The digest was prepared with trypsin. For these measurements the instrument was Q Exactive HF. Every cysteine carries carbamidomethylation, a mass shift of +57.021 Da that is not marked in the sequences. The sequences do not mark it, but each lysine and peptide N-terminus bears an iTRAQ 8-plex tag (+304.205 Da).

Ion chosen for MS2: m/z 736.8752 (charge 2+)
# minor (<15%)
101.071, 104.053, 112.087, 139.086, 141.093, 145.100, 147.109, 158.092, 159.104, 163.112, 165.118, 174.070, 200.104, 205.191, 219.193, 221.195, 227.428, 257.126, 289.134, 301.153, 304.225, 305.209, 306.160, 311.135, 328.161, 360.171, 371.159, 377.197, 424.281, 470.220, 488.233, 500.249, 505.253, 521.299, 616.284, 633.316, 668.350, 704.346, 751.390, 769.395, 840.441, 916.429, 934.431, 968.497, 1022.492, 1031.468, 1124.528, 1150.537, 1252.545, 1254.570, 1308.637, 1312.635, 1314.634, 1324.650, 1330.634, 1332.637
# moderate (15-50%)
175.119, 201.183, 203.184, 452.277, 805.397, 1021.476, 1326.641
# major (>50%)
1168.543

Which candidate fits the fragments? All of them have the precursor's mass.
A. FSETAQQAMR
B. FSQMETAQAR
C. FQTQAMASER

A

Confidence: high
Labelled peaks:
immonium Q 101.071
immonium M 104.053
immonium R-NH3 112.087
y1-NH3 158.092
y1 175.119
internal-AQ 200.104
internal-QQ 257.126
y2-NH3 289.134
internal-TAQ 301.153
y2 306.160
internal-AQQ 328.161
y3-NH3 360.171
y3 377.197
a1 424.281
b1 452.277
y4-NH3 488.233
y4 505.253
b2-H2O 521.299
y5-NH3 616.284
y5 633.316
b3 668.350
y6 704.346
b4-H2O 751.390
b4 769.395
y7 805.397
b5 840.441
y8-H2O 916.429
y8 934.431
b6 968.497
y9 1021.476